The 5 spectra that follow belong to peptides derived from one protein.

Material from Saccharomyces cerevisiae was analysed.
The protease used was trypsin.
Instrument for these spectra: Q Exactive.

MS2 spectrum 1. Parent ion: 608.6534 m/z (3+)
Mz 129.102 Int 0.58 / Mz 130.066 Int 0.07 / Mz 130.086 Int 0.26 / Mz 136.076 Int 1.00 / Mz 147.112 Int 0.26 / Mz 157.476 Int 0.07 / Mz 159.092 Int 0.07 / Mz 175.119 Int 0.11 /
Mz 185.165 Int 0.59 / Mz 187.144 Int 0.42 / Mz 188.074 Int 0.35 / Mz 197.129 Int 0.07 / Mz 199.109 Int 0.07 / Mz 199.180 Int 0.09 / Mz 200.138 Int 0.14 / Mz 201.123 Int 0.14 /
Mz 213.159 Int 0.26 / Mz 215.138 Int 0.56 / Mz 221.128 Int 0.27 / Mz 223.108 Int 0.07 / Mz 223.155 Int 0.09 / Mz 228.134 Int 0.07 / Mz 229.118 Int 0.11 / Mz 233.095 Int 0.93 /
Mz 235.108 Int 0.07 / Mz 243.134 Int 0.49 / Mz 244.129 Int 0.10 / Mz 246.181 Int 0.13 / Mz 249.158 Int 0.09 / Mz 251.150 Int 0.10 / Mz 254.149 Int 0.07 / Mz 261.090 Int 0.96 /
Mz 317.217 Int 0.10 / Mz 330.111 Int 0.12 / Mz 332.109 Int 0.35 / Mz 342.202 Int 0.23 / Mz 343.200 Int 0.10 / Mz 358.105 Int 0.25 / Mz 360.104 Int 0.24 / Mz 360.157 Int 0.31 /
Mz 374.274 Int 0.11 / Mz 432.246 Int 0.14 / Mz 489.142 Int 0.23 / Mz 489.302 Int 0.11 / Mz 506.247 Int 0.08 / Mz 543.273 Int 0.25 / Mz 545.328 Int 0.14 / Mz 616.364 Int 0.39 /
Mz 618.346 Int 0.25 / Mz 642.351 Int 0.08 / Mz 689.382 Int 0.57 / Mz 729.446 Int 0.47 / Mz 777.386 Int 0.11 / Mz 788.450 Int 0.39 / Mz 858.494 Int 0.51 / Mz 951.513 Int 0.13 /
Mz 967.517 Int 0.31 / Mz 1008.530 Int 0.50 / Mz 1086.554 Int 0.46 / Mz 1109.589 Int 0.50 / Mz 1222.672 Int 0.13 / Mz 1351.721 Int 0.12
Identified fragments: y1 147.11 | y2 246.18 | y3 374.27 | y4 489.30 | y5 618.35 | y6 689.38 | y7 788.45 | y8 951.51 | y9 1008.53 | y10 1109.59 | y11 1222.67 | y12 1351.72 | b2 261.09 | b3 360.16 | y1-H2O 129.10 | y1-NH3 130.09 | a2 233.10 | internal-VI-CO 185.17 | internal-LT-CO 187.14 | internal-LT-H2O 197.13 | internal-EV-CO 201.12 | internal-VI 213.16 | internal-LT 215.14 | internal-EV 229.12 | internal-IE 243.13 | internal-DK 244.13 | internal-EVI 342.20 | Imm-Y 136.08
Sequence: MEVIELTGYVAEDKVK [very high, 99%]

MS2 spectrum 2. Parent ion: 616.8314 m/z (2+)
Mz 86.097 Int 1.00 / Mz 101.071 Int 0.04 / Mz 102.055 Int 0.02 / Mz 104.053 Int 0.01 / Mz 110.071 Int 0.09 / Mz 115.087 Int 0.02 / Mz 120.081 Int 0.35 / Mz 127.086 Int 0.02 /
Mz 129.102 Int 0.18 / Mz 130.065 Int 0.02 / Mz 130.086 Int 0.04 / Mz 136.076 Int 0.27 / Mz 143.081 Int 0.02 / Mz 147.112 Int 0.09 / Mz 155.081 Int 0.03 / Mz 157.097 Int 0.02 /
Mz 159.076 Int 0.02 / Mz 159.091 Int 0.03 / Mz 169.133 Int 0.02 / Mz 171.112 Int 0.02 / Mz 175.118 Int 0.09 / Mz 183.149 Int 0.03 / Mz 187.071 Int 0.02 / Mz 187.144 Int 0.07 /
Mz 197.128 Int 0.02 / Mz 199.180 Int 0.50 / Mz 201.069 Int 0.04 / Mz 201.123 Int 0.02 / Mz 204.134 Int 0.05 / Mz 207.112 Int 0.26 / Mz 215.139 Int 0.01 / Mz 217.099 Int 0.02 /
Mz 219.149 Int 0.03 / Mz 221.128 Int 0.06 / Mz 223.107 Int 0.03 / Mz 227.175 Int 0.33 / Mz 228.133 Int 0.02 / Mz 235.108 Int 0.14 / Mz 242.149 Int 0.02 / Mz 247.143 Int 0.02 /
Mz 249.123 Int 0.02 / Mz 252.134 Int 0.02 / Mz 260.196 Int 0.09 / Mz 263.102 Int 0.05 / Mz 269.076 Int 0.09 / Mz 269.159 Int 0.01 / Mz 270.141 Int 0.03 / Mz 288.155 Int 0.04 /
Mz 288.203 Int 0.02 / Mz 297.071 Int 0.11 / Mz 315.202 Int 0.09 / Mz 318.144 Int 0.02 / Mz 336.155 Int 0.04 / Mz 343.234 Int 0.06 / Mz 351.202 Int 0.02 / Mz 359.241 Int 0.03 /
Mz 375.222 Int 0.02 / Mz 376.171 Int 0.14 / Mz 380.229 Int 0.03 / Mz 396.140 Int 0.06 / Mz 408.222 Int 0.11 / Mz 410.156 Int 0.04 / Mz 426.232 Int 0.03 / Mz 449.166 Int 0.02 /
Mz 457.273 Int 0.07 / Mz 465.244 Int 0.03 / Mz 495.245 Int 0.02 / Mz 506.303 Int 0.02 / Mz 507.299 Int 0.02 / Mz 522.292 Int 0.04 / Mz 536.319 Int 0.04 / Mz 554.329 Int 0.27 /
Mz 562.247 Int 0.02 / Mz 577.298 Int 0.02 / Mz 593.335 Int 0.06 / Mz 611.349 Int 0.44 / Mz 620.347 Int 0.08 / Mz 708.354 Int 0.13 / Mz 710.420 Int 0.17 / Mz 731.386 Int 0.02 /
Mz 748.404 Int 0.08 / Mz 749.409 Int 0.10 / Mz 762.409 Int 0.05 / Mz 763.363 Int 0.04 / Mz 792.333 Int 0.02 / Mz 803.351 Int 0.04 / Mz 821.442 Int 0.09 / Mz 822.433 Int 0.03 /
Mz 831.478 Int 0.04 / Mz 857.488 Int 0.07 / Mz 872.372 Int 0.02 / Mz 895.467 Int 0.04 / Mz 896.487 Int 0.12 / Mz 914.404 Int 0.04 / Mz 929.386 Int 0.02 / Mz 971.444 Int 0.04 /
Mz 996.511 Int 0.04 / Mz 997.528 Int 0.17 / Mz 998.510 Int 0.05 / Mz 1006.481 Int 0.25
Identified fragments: y1 147.11 | y2 204.13 | y5 457.27 | y6 554.33 | y7 611.35 | y8 710.42 | y9 857.49 | y10 1006.48 | b2 227.18 | b3 376.17 | y1-H2O 129.10 | y1-NH3 130.09 | a2 199.18 | internal-GP-CO 127.09 | internal-GP 155.08 | internal-VG 157.10 | internal-FV-CO 219.15 | internal-FV 247.14 | internal-GPP 252.13 | internal-C(mmts)F-CO 269.08 | internal-C(mmts)F 297.07 | internal-VGPP 351.20 | internal-C(mmts)FV 396.14 | internal-PPGVG 408.22 | internal-IC(mmts)F 410.16 | Imm-L/I 86.10 | Imm-F 120.08
Sequence: IIC(mmts)FVGPPGVGK [very high, 99%]

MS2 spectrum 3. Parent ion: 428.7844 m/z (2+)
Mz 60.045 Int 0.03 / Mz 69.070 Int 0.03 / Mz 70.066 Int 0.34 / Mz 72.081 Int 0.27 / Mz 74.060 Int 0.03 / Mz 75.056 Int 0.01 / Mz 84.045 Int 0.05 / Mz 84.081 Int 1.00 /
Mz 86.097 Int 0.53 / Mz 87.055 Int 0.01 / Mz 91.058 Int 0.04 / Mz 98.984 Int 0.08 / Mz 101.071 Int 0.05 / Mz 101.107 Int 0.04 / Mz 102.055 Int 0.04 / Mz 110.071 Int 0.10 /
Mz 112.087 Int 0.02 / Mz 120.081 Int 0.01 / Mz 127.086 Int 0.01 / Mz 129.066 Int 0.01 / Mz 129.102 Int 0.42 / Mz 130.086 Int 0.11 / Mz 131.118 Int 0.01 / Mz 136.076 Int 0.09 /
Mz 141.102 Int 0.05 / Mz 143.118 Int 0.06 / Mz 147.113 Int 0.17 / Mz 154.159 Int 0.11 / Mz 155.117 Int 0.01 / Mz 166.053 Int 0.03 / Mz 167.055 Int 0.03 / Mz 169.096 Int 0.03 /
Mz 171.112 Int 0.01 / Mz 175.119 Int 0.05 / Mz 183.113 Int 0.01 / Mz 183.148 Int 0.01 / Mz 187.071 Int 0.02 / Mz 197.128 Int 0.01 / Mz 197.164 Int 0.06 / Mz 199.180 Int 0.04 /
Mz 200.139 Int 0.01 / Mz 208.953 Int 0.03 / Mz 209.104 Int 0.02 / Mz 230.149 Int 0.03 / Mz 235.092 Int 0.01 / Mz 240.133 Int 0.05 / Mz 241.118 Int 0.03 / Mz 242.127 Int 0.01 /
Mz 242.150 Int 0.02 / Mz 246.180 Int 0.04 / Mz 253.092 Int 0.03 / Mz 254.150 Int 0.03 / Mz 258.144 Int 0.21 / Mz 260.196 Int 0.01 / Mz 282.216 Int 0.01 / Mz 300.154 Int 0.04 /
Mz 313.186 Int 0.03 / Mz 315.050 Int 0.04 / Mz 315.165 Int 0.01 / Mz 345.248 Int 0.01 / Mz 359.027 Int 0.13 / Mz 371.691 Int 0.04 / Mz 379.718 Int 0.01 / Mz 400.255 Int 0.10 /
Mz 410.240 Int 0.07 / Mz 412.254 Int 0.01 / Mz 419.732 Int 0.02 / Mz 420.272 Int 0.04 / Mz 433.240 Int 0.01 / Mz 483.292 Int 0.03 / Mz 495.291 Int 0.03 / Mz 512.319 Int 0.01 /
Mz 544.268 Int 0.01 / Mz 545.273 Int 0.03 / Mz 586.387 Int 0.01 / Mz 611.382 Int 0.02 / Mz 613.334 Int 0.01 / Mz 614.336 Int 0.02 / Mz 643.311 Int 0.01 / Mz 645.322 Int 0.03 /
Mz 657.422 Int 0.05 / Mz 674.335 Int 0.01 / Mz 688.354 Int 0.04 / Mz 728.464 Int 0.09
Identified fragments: y1 147.11 | y2 246.18 | y3 345.25 | y5 586.39 | y6 657.42 | y7 728.46 | b2 200.14 | b5 512.32 | b6 611.38 | y1-H2O 129.10 | y1-NH3 130.09 | b2-NH3 183.11 | b3-NH3 254.15 | b5-NH3 495.29 | a1 101.11 | p-NH3++ 420.27 | internal-ALQ 313.19 | internal-ALQV 412.25 | Imm-V 72.08 | Imm-Q-NH3 84.05 | Imm-K-NH3 84.08 | Imm-L/I 86.10 | Imm-Q 101.07
Sequence: KAALQVVK [very high, 99%]

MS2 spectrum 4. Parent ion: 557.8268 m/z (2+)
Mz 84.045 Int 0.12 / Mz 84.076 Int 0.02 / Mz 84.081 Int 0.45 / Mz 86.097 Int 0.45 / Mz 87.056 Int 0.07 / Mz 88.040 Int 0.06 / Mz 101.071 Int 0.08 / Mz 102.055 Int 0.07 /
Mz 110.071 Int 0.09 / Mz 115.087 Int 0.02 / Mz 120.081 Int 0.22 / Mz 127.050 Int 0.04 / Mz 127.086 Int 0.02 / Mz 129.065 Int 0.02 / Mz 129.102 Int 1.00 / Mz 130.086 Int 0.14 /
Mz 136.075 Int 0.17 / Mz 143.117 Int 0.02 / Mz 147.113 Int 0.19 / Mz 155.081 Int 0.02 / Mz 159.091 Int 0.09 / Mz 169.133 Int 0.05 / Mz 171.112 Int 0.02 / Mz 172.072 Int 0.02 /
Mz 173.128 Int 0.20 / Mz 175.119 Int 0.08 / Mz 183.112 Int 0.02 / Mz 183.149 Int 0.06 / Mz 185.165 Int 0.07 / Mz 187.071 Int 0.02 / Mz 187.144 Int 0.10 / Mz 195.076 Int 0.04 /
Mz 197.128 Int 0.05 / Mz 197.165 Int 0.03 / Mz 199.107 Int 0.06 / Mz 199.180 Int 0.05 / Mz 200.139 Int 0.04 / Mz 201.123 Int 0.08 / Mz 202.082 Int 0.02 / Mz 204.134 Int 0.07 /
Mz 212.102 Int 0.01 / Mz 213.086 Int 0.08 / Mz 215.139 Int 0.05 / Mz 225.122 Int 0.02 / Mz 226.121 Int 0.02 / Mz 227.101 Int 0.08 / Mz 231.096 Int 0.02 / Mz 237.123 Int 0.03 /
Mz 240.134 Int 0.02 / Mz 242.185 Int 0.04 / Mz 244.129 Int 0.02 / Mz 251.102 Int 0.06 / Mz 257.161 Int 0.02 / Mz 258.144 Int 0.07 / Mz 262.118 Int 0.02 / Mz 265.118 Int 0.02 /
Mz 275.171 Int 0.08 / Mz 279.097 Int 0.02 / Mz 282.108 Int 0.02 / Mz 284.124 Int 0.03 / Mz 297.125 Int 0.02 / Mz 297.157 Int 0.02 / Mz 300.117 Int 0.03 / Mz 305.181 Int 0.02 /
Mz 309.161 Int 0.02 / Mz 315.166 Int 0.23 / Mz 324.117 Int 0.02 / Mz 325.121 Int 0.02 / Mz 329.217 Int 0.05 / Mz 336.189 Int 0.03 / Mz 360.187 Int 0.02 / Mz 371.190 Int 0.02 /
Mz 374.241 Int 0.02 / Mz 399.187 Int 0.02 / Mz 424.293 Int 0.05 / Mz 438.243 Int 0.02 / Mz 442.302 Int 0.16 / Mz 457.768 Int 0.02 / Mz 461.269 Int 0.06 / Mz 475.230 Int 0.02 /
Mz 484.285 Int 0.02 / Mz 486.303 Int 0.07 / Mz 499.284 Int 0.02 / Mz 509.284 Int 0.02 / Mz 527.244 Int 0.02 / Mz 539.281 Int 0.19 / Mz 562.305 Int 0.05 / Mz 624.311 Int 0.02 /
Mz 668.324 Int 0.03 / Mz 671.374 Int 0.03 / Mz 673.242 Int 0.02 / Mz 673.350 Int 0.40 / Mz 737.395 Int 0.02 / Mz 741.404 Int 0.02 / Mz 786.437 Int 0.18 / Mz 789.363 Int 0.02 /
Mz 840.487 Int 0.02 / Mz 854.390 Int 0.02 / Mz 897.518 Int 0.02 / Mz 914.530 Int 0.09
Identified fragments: y1 147.11 | y2 275.17 | y3 374.24 | y4 461.27 | y6 673.35 | y7 786.44 | y8 914.53 | y8++ 457.77 | b2 201.12 | b3 329.22 | b4 442.30 | b7 741.40 | b8 840.49 | y1-H2O 129.10 | y1-NH3 130.09 | y2-H2O 257.16 | y2-NH3 258.14 | b2-H2O 183.11 | b4-H2O 424.29 | a2 173.13 | internal-PDS-H2O 282.11 | internal-SVQ-H2O 297.16 | internal-PDS 300.12 | internal-SVQ 315.17 | internal-PDSV 399.19 | internal-PDSVQ 527.24 | Imm-Q-NH3 84.05 | Imm-K-NH3 84.08 | Imm-L/I 86.10 | Imm-D 88.04 | Imm-Q 101.07
Sequence: SLKLPDSVQK [very high, 99%]

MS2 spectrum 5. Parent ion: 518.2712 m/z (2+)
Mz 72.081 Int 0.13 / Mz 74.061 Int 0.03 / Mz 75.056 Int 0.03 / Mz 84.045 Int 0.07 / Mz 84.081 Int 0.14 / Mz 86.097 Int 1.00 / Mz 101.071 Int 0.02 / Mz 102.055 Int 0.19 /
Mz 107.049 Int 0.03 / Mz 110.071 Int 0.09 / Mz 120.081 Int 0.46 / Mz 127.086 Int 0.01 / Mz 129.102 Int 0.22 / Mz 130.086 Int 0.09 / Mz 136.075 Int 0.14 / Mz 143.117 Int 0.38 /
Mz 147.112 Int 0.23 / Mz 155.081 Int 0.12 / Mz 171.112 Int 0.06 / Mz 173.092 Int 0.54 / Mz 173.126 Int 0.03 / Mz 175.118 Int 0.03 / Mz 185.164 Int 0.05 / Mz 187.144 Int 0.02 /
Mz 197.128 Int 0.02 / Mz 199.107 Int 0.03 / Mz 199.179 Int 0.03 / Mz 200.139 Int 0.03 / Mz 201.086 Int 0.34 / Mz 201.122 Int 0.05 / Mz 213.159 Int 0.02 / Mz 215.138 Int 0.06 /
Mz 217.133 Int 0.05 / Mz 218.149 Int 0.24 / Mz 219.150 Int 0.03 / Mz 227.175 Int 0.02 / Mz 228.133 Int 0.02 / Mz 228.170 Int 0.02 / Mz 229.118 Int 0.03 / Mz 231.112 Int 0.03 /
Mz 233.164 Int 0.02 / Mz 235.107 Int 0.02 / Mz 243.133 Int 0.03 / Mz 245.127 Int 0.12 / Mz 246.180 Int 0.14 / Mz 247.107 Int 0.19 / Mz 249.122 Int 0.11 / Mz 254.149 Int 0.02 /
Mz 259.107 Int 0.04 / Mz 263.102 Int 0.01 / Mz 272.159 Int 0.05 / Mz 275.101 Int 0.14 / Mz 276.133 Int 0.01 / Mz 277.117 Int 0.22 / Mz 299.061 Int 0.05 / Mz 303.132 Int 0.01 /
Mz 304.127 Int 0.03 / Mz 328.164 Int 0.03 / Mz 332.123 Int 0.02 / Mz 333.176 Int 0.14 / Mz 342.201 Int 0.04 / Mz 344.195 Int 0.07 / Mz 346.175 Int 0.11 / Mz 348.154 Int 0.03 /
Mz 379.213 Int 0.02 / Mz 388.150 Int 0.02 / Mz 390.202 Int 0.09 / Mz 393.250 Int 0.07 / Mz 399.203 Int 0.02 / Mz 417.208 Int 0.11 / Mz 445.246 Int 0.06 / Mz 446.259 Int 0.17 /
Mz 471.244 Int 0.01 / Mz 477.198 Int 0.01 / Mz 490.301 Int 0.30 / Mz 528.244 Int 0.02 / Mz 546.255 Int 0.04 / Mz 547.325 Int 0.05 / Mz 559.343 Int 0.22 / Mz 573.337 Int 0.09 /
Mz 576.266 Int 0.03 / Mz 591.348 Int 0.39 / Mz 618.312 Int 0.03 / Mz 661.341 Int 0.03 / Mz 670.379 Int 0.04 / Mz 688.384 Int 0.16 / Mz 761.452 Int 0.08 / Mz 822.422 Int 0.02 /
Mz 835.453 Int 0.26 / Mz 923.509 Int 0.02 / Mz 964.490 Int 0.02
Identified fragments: y1 147.11 | y2 218.15 | y3 333.18 | y4 446.26 | y5 559.34 | y6 688.38 | y7 835.45 | y8 964.49 | b2 201.09 | b3 348.15 | b4 477.20 | y1-H2O 129.10 | y1-NH3 130.09 | y2-H2O 200.14 | y2-NH3 201.12 | y6-H2O 670.38 | a2 173.09 | internal-IL-CO 199.18 | internal-EI-CO 215.14 | internal-IL 227.18 | internal-LD 229.12 | internal-EI 243.13 | internal-EF-CO 249.12 | internal-EF-H2O 259.11 | internal-EF 277.12 | internal-ILD 342.20 | internal-FEI 390.20 | internal-EILD 471.24 | Imm-E-H2O 84.05 | Imm-K-NH3 84.08 | Imm-L/I 86.10 | Imm-E 102.06 | Imm-F 120.08
Sequence: AEFEILDAK [very high, 99%]

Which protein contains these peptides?
Lon protease homolog, mitochondrial (PIM1, P36775).

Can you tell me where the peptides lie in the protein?
SLKLPDSVQK (536-545), IICFVGPPGVGK (627-638), MEVIELTGYVAEDKVK (763-778), KAALQVVK (832-839), AEFEILDAK (1121-1129).

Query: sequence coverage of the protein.
Of the 1133 residues in the protein, the peptides cover 55, or 5%.